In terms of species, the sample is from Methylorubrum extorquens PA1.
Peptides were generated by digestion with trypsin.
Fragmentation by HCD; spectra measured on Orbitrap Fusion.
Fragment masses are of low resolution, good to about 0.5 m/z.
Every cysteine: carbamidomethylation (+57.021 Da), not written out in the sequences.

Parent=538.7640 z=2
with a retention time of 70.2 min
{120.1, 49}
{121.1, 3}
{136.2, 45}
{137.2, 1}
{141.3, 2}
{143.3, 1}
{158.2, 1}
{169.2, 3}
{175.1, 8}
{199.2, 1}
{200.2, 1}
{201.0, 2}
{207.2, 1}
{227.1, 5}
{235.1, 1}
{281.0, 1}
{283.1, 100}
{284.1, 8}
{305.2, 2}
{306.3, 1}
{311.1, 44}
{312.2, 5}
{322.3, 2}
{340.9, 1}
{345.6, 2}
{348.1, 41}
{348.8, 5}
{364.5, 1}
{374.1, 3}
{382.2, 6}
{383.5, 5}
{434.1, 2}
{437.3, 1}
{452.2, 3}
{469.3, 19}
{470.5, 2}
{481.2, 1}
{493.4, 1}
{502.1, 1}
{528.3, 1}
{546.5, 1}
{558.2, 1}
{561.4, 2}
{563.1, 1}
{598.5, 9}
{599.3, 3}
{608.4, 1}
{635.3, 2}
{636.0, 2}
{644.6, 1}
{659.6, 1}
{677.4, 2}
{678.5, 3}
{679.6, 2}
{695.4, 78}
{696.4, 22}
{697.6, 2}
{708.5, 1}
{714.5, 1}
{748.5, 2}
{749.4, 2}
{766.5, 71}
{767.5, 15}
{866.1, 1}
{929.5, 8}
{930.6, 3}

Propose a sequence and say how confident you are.
FYAPEFFR (very strong, 99%)

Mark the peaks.
mz,ion
175.1,y1
322.3,y2
469.3,y3
598.5,y4
695.4,y5
348.1,y5++
766.5,y6
929.5,y7
311.1,b2
382.2,b3
452.2,y3-NH3
677.4,y5-H2O
678.5,y5-NH3
749.4,y6-NH3
283.1,a2
136.2,Y immonium
599.3,y4 isotope
696.4,y5 isotope
767.5,y6 isotope
930.6,y7 isotope

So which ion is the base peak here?
You are looking at a2 at m/z 283.1, which corresponds to the first 2 residues (FY), charge 1+, minus CO.

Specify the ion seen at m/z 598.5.
m/z 598.5 = y4; the last 4 residues (EFFR), charge 1+.

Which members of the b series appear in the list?
b2 and b3.